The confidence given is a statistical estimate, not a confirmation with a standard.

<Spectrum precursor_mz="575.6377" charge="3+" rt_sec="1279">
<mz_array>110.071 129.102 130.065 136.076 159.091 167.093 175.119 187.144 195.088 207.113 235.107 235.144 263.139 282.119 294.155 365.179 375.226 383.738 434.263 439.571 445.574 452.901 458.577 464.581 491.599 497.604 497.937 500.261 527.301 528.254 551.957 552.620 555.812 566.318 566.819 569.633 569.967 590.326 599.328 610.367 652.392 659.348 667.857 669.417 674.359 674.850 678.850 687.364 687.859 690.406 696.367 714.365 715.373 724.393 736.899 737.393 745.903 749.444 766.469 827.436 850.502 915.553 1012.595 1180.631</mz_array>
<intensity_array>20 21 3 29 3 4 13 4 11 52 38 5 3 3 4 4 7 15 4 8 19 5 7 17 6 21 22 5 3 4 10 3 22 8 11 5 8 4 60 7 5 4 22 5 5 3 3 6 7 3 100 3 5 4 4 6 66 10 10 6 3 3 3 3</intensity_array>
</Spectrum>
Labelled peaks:
175.119 y1 +R
669.417 y5
766.469 y6 +P
383.738 y6(2+)
434.263 y7(2+) +T
527.301 y8(2+) +W
555.812 y9(2+) +G
599.328 y10(2+) +S
667.857 y11(2+) +H
696.367 y12(2+) +G
464.581 y12(3+)
745.903 y13(2+) +V
497.604 y13(3+)
827.436 y14(2+) +Y
551.957 y14(3+)
235.107 b2 +AY
528.254 b5 +VGH
652.392 y5-NH3
749.444 y6-NH3
375.226 y6-NH3(2+)
1180.631 y10-NH3
590.326 y10-H2O(2+)
659.348 y11-NH3(2+)
687.364 y12-H2O(2+)
687.859 y12-NH3(2+)
736.899 y13-H2O(2+)
737.393 y13-NH3(2+)
207.113 a2
500.261 a5
569.633 parent-H2O(3+)
569.967 parent-NH3(3+)
167.093 internal-GH-CO
195.088 internal-GH
235.144 internal-YV-CO
263.139 internal-YV
282.119 internal-GHS
294.155 internal-VGH
110.071 imm. H
136.076 imm. Y
159.091 imm. W
497.937 y13(3+) isotope
First choice: AYVGHSGWTPPQLRR - 99%
PTMs: none
Molecular formula: C78H117N25O20
Calculated mass: 1723.8907 Da
Mass error: +0.3 ppm
Bonds covered: 11 of 14
Taxon: Akkermansia muciniphila
Observed mass: 1723.891 Da
Order taken from the database: P11-R14

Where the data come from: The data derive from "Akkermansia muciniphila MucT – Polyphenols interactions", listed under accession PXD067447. Species of origin: Akkermansia muciniphila ATCC BAA-835. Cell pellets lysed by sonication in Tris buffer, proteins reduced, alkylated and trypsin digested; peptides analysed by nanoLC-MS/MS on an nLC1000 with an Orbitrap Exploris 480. Experimental condition: strain: MucT (ATCC BAA-835); material: cells; medium: basal medium; treatment: vehicle control; time: 21 h. Digestion enzyme: trypsin. Instrument and fragmentation method: Orbitrap Exploris 480, HCD.